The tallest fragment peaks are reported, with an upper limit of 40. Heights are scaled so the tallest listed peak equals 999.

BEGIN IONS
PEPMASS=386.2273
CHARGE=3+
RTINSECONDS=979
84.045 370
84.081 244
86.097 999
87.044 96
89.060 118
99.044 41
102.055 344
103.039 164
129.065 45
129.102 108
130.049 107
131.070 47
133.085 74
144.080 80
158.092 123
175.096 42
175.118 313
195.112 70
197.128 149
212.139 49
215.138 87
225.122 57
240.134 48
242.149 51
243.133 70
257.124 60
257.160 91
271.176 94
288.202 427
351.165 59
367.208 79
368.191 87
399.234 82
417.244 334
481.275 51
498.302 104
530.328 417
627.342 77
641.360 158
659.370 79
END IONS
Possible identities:
1) KQQLEIELR, 99%
Modifications: none; Molecular formula: C50H89N15O16; Monoisotopic mass: 1155.6612 Da; Backbone bonds with an ion: 6 of 8; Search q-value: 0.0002; Protein's organism: Mus musculus
What each peak is: 86.10 = imm(L/I), 288.20 = y2, 530.33 = y4, 84.05 = imm(E-H2O), 102.06 = imm(E), 417.24 = y3, 175.12 = y1, 84.08 = imm(K-NH3), 641.36 = y5-H2O, 158.09 = y1-NH3, 498.30 = b4, 271.18 = y2-NH3, 257.16 = b2, 215.14 = internal LE-CO, 368.19 = b3-NH3, 399.23 = y3-H2O, 367.21 = b3-H2O, 659.37 = y5, 627.34 = b5, 243.13 = internal LE, 257.12 = internal QQ, 225.12 = internal LE-H2O, 481.28 = b4-NH3, 242.15 = internal QL, 240.13 = b2-NH3

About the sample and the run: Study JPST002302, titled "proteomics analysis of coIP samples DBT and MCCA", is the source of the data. Sampled organism(s): Mus musculus. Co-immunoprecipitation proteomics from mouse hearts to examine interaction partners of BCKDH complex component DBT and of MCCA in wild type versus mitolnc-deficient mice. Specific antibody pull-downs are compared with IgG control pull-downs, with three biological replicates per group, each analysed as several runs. The sample: genotype: wild type; treatment: anti-MCCA antibody pull-down. enzyme=trypsin. Run on Q Exactive, fragmented with HCD.